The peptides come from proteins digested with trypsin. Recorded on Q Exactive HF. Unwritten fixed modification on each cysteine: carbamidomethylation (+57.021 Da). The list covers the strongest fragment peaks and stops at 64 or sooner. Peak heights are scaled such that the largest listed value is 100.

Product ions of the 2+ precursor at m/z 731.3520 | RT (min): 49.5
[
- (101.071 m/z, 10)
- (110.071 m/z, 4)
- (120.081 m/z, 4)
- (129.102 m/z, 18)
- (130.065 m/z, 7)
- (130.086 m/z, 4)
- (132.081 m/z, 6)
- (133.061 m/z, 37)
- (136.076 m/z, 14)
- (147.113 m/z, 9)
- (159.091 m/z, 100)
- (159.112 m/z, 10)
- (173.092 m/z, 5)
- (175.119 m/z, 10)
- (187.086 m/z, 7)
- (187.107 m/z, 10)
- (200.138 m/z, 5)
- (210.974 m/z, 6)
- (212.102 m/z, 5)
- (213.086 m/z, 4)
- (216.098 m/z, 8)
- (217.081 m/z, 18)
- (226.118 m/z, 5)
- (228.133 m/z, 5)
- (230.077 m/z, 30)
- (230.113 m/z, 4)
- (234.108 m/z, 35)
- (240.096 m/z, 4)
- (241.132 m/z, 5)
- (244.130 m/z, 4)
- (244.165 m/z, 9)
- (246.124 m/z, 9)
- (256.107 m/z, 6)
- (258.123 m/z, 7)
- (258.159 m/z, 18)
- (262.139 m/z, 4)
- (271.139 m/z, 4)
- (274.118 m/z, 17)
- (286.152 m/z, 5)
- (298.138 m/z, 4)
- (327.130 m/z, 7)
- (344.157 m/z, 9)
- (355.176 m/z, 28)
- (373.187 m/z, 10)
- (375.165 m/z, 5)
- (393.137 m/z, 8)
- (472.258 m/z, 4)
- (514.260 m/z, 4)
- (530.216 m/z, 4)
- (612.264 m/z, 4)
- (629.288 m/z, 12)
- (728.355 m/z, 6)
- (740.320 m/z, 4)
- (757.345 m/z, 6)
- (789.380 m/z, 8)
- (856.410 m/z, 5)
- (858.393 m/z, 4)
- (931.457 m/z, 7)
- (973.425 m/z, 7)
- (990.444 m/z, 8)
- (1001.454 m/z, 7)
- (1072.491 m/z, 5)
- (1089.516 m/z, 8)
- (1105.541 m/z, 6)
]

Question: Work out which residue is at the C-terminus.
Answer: Asparagine (N)

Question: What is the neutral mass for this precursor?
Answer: 1460.689 Da. Working: subtract the proton mass 1.00728 from the m/z, then multiply by 2.

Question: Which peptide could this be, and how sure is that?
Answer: VSWVDDKGNVQTN
P(correct): 0.99

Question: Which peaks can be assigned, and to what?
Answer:
immonium Q	101.071
y_1	133.061
immonium W	159.091
a_2	159.112
b_2	187.107
VQ-CO internal	200.138
QT-H2O internal	212.102
y_2-H2O	216.098
y_2-NH3	217.081
VQ internal	228.133
QT internal	230.113
y_2	234.108
DK internal	244.130
SW-CO internal	246.124
SW-H2O internal	256.107
WV-CO internal	258.159
GNV internal	271.139
SW internal	274.118
WV internal	286.152
y_3-H2O	344.157
b_3-H2O	355.176
b_3	373.187
b_4	472.258
y_11-H2O^2	629.288
y_8-NH3	858.393
y_9-NH3	973.425
y_9	990.444
y_10-NH3	1072.491
y_10	1089.516

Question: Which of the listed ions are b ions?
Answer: b2, b3 and b4.